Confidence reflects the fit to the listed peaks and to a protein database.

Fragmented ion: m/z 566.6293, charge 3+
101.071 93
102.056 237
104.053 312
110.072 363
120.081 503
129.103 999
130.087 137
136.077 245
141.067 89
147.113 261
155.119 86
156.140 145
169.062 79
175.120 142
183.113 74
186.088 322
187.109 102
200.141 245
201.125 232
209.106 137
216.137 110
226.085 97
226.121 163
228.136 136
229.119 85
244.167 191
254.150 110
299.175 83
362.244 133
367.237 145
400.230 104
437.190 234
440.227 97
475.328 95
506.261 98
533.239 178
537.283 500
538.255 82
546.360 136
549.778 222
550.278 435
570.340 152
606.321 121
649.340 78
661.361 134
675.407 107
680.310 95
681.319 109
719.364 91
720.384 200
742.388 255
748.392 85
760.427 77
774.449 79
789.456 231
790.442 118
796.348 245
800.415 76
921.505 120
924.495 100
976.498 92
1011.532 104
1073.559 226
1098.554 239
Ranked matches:
1) AHNNIMDINEAISKK 99%
Modifications: none | Molecular formula: C71H120N22O24S | Explained intensity: 38% | From protein: Small ribosomal subunit protein uS8m (MRPS8, Q03799) | Protein positions: 131-145 | Organism: Saccharomyces cerevisiae | Precursor neutral mass: 1696.866 Da | Order not shown by the fragments: A1-H2, S13-K14
Marked peaks:
102.056: immonium E
104.053: immonium M
110.072: immonium H
129.103: y1-H2O
130.087: y1-NH3
147.113: y1
209.106: b2
362.244: y3
437.190: b4
475.328: y4
533.239: b5-NH3
546.360: y5
550.278: b5
675.407: y6
681.319: b6
789.456: y7
796.348: b7

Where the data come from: The sample is from Saccharomyces cerevisiae. Conditions of this sample: material: mitochondria; genotype: fmp40 deletion; method: Orbitrap Exploris 480, DDA positive mode. Proteolysis was carried out with trypsin. The peptide ions were fragmented by HCD.